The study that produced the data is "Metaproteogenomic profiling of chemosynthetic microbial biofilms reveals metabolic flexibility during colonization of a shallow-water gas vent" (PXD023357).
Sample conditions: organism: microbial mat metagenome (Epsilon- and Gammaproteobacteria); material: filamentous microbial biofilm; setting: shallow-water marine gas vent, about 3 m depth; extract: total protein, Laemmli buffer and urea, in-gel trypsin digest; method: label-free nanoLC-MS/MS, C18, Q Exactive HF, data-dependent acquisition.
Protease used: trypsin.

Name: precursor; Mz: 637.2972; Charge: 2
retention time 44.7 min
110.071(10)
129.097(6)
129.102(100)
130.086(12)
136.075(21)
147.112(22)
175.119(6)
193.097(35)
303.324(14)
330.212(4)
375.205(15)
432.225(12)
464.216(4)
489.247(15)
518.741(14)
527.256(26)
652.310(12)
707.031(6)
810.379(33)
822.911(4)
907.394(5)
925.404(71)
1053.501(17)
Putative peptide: GYKDGTYGGPMK (almost certain)
Molecular formula: C56H84N14O18S
Cleavages seen: 8 of 11
Stretches of unproven order: G1-Y2, G5-T6, P10-M11
Fragment annotation: y1-H2O 129.102 | y1-NH3 130.086 | imm. Y 136.075 | y1 147.112 | a2 193.097 | y3 375.205 | y4 432.225 | b4 464.216 | y5 489.247 | y10-NH3++ 518.741 | y10++ 527.256 | y6 652.310 | y8 810.379 | y9-H2O 907.394 | y9 925.404 | y10 1053.501